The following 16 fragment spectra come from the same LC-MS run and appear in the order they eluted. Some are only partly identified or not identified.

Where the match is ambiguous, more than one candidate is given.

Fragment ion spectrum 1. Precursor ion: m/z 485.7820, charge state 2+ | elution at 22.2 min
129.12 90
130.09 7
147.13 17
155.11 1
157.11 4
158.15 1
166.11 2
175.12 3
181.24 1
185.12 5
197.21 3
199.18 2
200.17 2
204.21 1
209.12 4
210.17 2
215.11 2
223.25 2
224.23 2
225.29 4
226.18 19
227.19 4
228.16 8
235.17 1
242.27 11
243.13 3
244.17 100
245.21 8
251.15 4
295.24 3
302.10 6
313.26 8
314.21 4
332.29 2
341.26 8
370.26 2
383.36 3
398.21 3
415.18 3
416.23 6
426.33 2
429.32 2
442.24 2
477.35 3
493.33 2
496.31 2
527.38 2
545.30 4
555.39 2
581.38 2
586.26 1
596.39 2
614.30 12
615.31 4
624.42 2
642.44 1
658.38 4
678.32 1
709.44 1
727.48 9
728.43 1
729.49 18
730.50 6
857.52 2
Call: LKALEGDPK
ID confidence: 99%
Other contenders: none in contention
Explained peaks: y1 (147.13) | y2 (244.17) | y4 (416.23) | y5 (545.30) | y6 (658.38) | y7 (729.49) | y8 (857.52) | b2 (242.27) | b3 (313.26) | b4 (426.33) | b7 (727.48) | y1-H2O (129.12) | y2-H2O (226.18) | y3-H2O (341.26) | y4-H2O (398.21) | b2-H2O (224.23) | b2-NH3 (225.29) | b3-H2O (295.24) | b7 isotope (728.43) | y7 isotope (730.50)

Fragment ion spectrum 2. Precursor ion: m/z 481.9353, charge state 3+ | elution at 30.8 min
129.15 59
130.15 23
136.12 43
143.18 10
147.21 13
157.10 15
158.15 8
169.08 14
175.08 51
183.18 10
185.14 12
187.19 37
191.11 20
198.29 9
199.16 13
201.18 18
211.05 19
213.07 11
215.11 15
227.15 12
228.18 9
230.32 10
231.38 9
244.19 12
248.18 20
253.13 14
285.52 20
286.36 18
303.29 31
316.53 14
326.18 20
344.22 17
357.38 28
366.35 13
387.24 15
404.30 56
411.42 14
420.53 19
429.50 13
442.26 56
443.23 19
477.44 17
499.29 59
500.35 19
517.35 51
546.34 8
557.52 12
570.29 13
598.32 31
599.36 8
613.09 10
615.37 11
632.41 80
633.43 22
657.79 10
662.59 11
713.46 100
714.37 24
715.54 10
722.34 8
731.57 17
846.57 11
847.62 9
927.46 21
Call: ARVN(+0.98)GVDVDLTKR
ID confidence: 98%
Other contenders: none in contention
Explained peaks: y1 (175.08) | y2 (303.29) | y3 (404.30) | y4 (517.35) | y5 (632.41) | y6 (731.57) | y6++ (366.35) | y7 (846.57) | b4 (442.26) | b5 (499.29) | b6 (598.32) | b7 (713.46) | b9 (927.46) | y1-H2O (157.10) | y3-NH3 (387.24) | y5-NH3 (615.37) | b7++ or y6-H2O++ (357.38) | b4 isotope (443.23) | b6 isotope (599.36) | y5 isotope (633.43) | b7 isotope (714.37)

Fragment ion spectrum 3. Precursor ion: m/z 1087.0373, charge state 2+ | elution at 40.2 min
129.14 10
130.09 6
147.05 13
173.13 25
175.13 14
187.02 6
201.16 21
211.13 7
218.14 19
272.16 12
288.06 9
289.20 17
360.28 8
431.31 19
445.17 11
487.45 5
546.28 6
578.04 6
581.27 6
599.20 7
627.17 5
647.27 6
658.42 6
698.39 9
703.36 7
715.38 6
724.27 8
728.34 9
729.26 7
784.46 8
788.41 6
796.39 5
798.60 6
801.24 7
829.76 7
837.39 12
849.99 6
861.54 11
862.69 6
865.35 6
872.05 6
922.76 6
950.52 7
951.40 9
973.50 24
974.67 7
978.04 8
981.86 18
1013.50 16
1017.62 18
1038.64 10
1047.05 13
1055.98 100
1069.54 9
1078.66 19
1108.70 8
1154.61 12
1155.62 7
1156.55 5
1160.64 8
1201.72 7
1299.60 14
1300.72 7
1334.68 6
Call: TVQ(+0.98)DATATETHGVTLTDAAAAK
ID confidence: 80%
Other contenders: TVQDATATETHGVTLTDAAAAK selected as M+1 - 10%
A deamidated peptide is hard to tell from a heavier isotope of the unmodified one.
Explained peaks for the leading candidate: y1 (147.05) | y2 (218.14) | y3 (289.20) | y4 (360.28) | y5 (431.31) | y6 (546.28) | y7 (647.27) | y9 (861.54) | y11 (1017.62) | y12 (1154.61) | y12++ (578.04) | b2 (201.16) | b4 (445.17) | b11 (1156.55) | y1-H2O (129.14) | y3-NH3 (272.16) | b6-H2O (599.20) | a2 (173.13) | y9 isotope (862.69) | y12 isotope (1155.62)

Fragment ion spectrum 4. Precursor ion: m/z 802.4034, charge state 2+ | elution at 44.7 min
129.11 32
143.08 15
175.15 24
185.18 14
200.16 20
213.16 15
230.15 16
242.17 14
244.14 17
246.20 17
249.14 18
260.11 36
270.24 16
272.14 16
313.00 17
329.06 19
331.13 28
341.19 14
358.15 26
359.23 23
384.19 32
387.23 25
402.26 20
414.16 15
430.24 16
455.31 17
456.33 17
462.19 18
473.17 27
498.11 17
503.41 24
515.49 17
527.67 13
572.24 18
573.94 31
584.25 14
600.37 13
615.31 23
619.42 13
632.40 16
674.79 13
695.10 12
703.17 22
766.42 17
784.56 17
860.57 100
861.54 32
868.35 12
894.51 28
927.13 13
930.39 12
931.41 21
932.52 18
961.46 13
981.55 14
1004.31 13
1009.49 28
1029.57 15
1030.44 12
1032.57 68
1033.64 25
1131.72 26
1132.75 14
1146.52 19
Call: AASGDAVTAPMQ(+0.98)GTVVK
ID confidence: 98%
Other contenders: none in contention
Explained peaks: y2 (246.20) | y5 (503.41) | y6 (632.40) | y8 (860.57) | y10 (1032.57) | y11 (1131.72) | b2 (143.08) | b3 (230.15) | b5 (402.26) | b6 (473.17) | b7 (572.24) | y1-H2O (129.11) | b5-H2O (384.19) | b6-H2O (455.31) | y8 isotope (861.54) | y10 isotope (1033.64) | y11 isotope (1132.75)

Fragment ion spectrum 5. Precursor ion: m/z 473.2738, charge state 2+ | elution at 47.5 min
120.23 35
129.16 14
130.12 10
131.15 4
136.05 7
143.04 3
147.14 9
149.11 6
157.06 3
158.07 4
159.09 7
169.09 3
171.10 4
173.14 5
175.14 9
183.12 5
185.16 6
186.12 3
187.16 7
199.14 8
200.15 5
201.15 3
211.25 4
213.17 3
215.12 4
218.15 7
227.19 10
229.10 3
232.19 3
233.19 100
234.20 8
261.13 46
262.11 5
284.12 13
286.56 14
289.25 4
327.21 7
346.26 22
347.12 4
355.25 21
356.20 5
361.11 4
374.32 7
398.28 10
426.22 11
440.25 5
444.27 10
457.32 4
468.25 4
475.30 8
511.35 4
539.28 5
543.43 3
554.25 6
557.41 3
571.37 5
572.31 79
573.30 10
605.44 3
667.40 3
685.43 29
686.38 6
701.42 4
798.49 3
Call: FLLPQ(+0.98)GAAK
ID confidence: 98%
Other contenders: none in contention
Explained peaks: y1 (147.14) | y2 (218.15) | y3 (289.25) | y5 (475.30) | y6 (572.31) | y6++ (286.56) | y7 (685.43) | y8 (798.49) | b2 (261.13) | b3 (374.32) | y1-H2O (129.16) | y5-H2O (457.32) | y7-H2O (667.40) | a2 (233.19) | y4 or a3 (346.26) | y6 isotope (573.30) | y7 isotope (686.38)

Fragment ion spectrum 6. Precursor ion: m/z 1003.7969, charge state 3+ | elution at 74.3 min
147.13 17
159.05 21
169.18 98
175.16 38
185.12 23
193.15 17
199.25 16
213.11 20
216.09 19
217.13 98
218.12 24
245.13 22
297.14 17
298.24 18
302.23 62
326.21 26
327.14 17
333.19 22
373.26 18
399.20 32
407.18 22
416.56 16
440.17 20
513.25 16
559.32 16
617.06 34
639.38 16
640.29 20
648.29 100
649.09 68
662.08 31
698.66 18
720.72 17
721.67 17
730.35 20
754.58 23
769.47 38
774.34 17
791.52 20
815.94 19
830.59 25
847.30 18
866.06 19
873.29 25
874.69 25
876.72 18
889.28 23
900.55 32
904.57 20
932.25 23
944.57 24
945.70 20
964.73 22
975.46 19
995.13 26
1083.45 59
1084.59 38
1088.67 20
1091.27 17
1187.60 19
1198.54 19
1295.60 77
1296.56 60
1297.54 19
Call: LMGASVTSDGYHIVAPDPN(+0.98)GEQAGYAMTR
ID confidence: 90%
Other contenders: none in contention
Explained peaks: y1 (175.16) | y3 (407.18) | y7 (769.47) | y10 (1083.45) | y11 (1198.54) | y12 (1295.60) | y12++ (648.29) | y14++ (754.58) | y18++ (964.73) | b2 (245.13) | b3 (302.23) | b4 (373.26) | b6 (559.32) | y16-H2O++ (830.59) | b16-H2O++ (791.52) | a2 (217.13) | y10 isotope (1084.59) | y12 isotope (1296.56)

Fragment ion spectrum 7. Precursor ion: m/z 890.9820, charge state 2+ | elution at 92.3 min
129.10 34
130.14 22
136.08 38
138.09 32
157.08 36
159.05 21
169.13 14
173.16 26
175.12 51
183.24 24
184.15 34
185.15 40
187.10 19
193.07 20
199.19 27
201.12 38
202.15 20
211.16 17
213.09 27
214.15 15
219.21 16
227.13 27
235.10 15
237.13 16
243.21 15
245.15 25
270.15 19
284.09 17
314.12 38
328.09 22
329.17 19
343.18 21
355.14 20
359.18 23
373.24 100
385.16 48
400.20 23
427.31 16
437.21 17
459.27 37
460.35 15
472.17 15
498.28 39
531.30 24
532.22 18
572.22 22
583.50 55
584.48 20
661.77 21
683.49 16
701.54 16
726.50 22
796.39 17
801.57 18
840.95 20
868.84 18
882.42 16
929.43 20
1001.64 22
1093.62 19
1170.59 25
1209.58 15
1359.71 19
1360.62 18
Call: AIEALLEQ(+0.98)TEVPLPEK
ID confidence: 75%
Other contenders: none in contention
Explained peaks: y3 (373.24) | y5 (583.50) | y10 (1170.59) | b2 (185.15) | b3 (314.12) | b4 (385.16) | b5 (498.28) | y1-H2O (129.10) | a2 (157.08) | y5 isotope (584.48)

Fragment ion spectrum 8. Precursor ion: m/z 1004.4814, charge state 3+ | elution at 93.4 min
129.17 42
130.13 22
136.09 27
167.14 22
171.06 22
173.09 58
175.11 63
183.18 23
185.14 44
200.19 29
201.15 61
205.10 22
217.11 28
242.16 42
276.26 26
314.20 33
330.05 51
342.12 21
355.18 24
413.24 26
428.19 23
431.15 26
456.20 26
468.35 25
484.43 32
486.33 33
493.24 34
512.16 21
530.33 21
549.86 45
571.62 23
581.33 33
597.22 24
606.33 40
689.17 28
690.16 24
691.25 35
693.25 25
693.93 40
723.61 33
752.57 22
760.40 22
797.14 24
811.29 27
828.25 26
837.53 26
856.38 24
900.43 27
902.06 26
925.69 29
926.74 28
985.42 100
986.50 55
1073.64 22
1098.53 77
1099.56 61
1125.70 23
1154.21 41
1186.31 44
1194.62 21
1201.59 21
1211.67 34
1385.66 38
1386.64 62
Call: ITHSNLCSEILQVSTPSEFNDDLSYAK
ID confidence: 90%
Other contenders: none in contention
Explained peaks: y4 (468.35) | y5 (581.33) | y7 (811.29) | y10 (1201.59) | y12 (1385.66) | y12++ (693.25) | b8 (856.38) | b9 (985.42) | b9++ (493.24) | b10 (1098.53) | b10++ (549.86) | b11 (1211.67) | b11++ (606.33) | y1-H2O (129.17) | y2-H2O (200.19) | y2-NH3 (201.15) | b11-NH3 (1194.62) | Imm-Y (136.09) | b9 isotope (986.50) | b10 isotope (1099.56)

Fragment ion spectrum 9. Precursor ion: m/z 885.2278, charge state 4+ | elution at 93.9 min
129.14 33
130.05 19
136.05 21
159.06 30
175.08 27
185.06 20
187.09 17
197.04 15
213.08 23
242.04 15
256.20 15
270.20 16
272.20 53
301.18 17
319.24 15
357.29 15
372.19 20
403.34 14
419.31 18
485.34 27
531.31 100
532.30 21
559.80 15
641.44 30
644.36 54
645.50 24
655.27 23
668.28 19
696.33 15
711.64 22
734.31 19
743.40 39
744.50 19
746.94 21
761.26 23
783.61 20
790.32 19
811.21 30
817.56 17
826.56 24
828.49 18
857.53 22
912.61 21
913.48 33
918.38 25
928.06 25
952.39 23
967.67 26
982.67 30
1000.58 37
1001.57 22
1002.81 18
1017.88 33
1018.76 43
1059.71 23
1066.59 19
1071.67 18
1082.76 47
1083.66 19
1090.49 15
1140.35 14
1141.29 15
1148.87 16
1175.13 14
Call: ASVNIKPLEDKILVQAN(+0.98)EAETTTASGLVIPDTAK
ID confidence: 55%
Other contenders: ASVNIKPLEDKILVQ(+0.98)ANEAETTTASGLVIPDTAK - 35%
The doubt is over which residue is modified.
Explained peaks for the leading candidate: y3 (319.24) | y5 (531.31) | y6 (644.36) | y7 (743.40) | y9 (913.48) | y10 (1000.58) | y11 (1071.67) | b2 (159.06) | b4 (372.19) | b5 (485.34) | b13++ (711.64) | b18++ (982.67) | b19++ (1017.88) | b20++ (1082.76) | y1-H2O (129.14) | y3-H2O (301.18) | y5 isotope (532.30) | y6 isotope (645.50) | y7 isotope (744.50) | y10 isotope (1001.57)

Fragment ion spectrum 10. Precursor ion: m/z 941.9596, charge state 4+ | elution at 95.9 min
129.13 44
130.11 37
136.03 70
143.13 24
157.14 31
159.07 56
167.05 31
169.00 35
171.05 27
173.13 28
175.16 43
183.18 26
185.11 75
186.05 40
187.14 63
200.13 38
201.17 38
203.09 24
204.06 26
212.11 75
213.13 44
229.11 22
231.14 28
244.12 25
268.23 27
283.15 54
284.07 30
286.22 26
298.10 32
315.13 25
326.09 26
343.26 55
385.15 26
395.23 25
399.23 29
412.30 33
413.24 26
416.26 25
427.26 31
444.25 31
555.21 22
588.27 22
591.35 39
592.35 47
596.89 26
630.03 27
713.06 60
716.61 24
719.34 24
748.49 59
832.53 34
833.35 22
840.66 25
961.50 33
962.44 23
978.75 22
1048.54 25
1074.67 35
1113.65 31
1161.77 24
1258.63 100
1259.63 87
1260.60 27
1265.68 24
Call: TEDGANITKDHIEAIANWDPNAEPSIEIQFTPAR selected as M+1
ID confidence: 60%
Other contenders: TEDGANITKDHIEAIAN(+0.98)WDPNAEPSIEIQFTPAR - 15%; TEDGAN(+0.98)ITKDHIEAIANWDPNAEPSIEIQFTPAR - 5%
Explained peaks for the leading candidate: y1 (175.16) | y3 (343.26) | y4 (444.25) | y5 (591.35) | y6 (719.34) | y7 (832.53) | y8 (961.50) | y9 (1074.67) | y11 (1258.63) | y11++ (630.03) | b2 (231.14) | b6 (588.27) | b13++ (713.06) | b14++ (748.49) | b16++ (840.66) | y1-H2O (157.14) | b4-H2O (385.15) | a2 (203.09) | y10 or y21-H2O++ (1161.77) | Imm-W (159.07) | y7 isotope (833.35) | y8 isotope (962.44) | y11 isotope (1259.63)

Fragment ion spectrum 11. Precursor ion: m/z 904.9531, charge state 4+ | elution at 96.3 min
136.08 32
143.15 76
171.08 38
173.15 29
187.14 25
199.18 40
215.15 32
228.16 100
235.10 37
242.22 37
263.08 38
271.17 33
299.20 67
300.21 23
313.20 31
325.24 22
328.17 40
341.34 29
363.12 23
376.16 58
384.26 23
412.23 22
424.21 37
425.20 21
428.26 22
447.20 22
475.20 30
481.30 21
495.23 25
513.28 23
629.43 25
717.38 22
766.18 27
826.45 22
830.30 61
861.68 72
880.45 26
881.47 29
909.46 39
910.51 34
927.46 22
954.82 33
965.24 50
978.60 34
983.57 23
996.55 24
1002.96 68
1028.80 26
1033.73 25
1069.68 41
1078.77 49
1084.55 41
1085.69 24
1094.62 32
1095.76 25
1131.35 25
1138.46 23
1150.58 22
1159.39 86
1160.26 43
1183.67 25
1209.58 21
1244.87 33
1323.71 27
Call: AVGALTVLDACQSAPHQPVDLHALDVDYAAFSGHK
ID confidence: 90%
Other contenders: none in contention
Explained peaks: y3 (341.34) | y4 (428.26) | y7 (717.38) | y8 (880.45) | y10 (1094.62) | y11 (1209.58) | y21++ (1159.39) | y27+++ (965.24) | b2 (171.08) | b3 (228.16) | b4 (299.20) | b5 (412.23) | b6 (513.28) | y6-NH3 (629.43) | b6-H2O (495.23) | b11-H2O (996.55) | a2 (143.15) | a5 (384.26) | y14++ or b23+++ (766.18) | Imm-Y (136.08) | y10 isotope (1095.76)

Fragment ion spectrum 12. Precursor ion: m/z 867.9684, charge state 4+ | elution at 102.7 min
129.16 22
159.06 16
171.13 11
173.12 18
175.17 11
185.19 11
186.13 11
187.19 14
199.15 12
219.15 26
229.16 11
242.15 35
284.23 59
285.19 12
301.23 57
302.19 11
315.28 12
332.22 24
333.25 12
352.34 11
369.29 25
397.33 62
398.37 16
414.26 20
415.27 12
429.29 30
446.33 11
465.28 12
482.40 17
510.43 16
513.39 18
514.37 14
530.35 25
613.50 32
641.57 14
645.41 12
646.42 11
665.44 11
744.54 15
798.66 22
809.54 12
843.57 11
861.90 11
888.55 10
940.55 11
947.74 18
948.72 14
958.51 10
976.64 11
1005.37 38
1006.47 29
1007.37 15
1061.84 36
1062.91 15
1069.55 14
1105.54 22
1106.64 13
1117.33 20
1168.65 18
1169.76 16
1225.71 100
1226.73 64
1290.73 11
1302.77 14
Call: ASTADFKN(+0.98)GLVLQIDGQLWQIVEFQHVKPGK selected as M+1
ID confidence: 55%
Other contenders: ASTADFKNGLVLQIDGQLWQIVEFQHVKPGK selected as M+2 - 35%
A deamidated peptide is hard to tell from a heavier isotope of the unmodified one.
Explained peaks for the leading candidate: y3 (301.23) | y4 (429.29) | y6 (665.44) | y7++ (397.33) | y8 (940.55) | y9 (1069.55) | y10 (1168.65) | y11++ (641.57) | y13++ (798.66) | y15+++ (613.50) | y16++ (947.74) | y17++ (1005.37) | y18++ (1061.84) | b5 (446.33) | b11 (1105.54) | b3-H2O (242.15) | b11 isotope (1106.64) | y10 isotope (1169.76)

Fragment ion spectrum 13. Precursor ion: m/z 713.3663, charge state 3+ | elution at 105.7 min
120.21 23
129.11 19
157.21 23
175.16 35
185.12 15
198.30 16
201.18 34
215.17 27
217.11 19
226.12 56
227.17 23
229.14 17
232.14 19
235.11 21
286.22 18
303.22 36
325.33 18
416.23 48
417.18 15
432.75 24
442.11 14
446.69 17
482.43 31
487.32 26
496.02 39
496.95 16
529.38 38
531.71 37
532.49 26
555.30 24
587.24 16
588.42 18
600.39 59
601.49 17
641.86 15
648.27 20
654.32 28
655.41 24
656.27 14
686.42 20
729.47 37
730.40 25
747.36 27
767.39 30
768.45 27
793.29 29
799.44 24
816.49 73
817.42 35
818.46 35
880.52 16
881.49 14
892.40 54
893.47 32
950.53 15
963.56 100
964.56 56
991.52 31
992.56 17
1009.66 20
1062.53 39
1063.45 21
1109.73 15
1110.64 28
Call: Q(+0.98)DPHGEAGVVAIFSEALLAGR
ID confidence: 65%
Other contenders: none in contention
Explained peaks: y1 (175.16) | y2 (232.14) | y3 (303.22) | y4 (416.23) | y5 (529.38) | y6 (600.39) | y7 (729.47) | y8 (816.49) | y9 (963.56) | y9++ (482.43) | b8 (793.29) | b9 (892.40) | b9++ (446.69) | b10 (991.52) | b10++ (496.02) | b11 (1062.53) | b11++ (531.71) | b12++ (588.42) | y1-H2O (157.21) | y2-NH3 (215.17) | y3-NH3 (286.22) | y8-NH3 (799.44) | b6-NH3 (648.27) | b10-H2O++ (487.32) | a2 (217.11) | Imm-F (120.21) | y4 isotope (417.18) | y6 isotope (601.49) | y8 isotope (817.42) | b9 isotope (893.47) | y9 isotope (964.56) | b10 isotope (992.56) | b11 isotope (1063.45)

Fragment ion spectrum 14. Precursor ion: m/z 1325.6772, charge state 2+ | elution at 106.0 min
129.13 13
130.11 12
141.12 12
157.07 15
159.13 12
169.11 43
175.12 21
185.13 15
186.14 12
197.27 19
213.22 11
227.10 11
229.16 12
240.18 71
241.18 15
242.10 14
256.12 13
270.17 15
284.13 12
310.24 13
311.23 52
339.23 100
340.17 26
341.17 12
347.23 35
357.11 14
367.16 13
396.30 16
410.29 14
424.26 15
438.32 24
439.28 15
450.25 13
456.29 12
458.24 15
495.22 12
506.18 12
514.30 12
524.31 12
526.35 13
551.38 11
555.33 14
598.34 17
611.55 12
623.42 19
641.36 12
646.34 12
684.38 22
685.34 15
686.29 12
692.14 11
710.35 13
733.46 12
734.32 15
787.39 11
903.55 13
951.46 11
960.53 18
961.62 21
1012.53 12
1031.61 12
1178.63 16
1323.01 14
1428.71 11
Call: PAAVVGQSLGEAAASYFAGGLSLADATR
ID confidence: 99%
Other contenders: none in contention
Explained peaks: y1 (175.12) | y3 (347.23) | y6 (646.34) | y7 (733.46) | y9 (903.55) | y10 (960.53) | y11 (1031.61) | y12 (1178.63) | y14 (1428.71) | b2 (169.11) | b3 (240.18) | b4 (339.23) | b5 (438.32) | b6 (495.22) | b7 (623.42) | b8 (710.35) | y1-H2O (157.07) | a2 (141.12) | a4 (311.23) | a5 (410.29)

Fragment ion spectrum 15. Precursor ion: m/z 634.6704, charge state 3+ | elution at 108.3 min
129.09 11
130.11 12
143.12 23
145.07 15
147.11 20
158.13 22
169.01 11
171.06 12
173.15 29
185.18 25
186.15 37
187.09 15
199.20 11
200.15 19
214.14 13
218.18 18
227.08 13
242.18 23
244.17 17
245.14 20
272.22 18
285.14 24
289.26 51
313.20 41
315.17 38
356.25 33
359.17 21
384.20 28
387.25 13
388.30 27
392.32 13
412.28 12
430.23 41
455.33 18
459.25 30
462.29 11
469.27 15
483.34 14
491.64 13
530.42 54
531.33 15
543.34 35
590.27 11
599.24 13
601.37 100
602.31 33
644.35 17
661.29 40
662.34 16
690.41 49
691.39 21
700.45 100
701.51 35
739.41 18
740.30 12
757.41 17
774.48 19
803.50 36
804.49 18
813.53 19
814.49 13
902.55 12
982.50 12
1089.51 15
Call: NAEFQALADQ(+0.98)IVAAAVAAK
ID confidence: 90%
Other contenders: none in contention
Explained peaks: y1 (147.11) | y2 (218.18) | y3 (289.26) | y4 (388.30) | y5 (459.25) | y6 (530.42) | y7 (601.37) | y8 (700.45) | y9 (813.53) | b2 (186.15) | b3 (315.17) | b4 (462.29) | b5 (590.27) | b6 (661.29) | b7 (774.48) | b10 (1089.51) | y1-H2O (129.09) | y1-NH3 (130.11) | y2-H2O (200.15) | y3-NH3 (272.22) | b7-NH3 (757.41) | a2 (158.13) | y6 isotope (531.33) | y7 isotope (602.31) | b6 isotope (662.34) | y8 isotope (701.51) | y9 isotope (814.49)

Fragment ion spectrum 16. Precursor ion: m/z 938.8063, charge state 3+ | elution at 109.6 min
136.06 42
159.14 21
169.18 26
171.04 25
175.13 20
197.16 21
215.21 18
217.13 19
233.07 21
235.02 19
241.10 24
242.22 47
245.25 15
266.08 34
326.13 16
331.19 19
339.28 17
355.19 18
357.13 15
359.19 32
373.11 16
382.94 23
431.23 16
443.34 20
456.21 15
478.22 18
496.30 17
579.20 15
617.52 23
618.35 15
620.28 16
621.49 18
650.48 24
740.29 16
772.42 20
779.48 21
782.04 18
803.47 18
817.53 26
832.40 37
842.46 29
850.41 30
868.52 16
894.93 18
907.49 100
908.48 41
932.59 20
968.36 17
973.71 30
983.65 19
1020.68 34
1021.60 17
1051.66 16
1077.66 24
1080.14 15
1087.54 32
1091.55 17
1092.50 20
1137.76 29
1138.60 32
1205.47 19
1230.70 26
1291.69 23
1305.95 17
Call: STPM(+15.99)GSLDYPFNPVSLALGAEATFVGR selected as M+1
ID confidence: 85%
Other contenders: none in contention
Explained peaks: y1 (175.13) | y3 (331.19) | y4 (478.22) | y5 (579.20) | y6 (650.48) | y7 (779.48) | y8 (850.41) | y9 (907.49) | y10 (1020.68) | y11 (1091.55) | b9 (968.36) | y2-NH3 (215.21) | b2-H2O (171.04) | b19-H2O++ (973.71) | y13 or b25++ (1291.69) | precursor-H2O+++ (932.59) | Imm-Y (136.06) | y9 isotope (908.48) | y10 isotope (1021.60)

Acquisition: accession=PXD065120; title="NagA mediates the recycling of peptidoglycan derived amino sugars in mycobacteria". Source organism: Mycolicibacterium smegmatis. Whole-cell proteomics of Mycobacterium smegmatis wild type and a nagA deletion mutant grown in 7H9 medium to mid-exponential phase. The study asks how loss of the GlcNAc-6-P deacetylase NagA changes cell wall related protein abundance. Conditions of this sample: material: whole cells; medium: Middlebrook 7H9; time: mid-exponential phase (OD600 0.8); genotype: wild type. Peptides were generated by digestion with trypsin. Data were collected on Orbitrap Fusion. The fragment scans are low resolution (about ±0.5 m/z).